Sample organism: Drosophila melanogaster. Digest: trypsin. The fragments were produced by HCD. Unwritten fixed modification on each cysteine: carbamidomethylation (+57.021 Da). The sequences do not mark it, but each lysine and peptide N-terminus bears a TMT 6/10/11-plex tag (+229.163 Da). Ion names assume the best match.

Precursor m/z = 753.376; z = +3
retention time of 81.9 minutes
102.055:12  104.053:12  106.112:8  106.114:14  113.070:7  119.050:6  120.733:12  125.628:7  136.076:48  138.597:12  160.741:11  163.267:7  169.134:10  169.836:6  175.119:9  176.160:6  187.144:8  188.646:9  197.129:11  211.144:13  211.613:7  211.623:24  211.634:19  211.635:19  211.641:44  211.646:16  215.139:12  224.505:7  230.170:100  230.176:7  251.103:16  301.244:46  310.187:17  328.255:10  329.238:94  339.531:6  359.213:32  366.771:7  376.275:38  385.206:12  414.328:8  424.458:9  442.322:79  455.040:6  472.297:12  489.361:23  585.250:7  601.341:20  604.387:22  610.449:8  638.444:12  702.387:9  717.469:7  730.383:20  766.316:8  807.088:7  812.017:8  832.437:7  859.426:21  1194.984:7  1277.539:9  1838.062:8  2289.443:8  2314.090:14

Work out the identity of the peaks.
| m/z | ion |
|---|---|
| 376.28 | y1 |
| 489.36 | y2 |
| 604.39 | y3 |
| 717.47 | y4 |
| 359.21 | b1 |
| 472.30 | b2 |
| 601.34 | b3 |
| 730.38 | b4 |
| 859.43 | b5 |
| 1277.54 | b9 |
| 702.39 | a4 |
| 102.06 | Imm-E |
| 104.05 | Imm-M |
| 136.08 | Imm-Y |
| 230.17 | cleaved tag |

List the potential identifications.
EIEEEMGDDYTLDLK (99%)

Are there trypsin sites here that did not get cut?
Missed cleavages: none.

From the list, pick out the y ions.
y1, y2, y3 and y4.

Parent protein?
Nucleolar GTP-binding protein 1 (Non1, Q9V411), residues 402 to 416; number of other genes with the same peptide: 2.

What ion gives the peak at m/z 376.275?
m/z 376.275, ion y1, the last residue (K), charge 1+.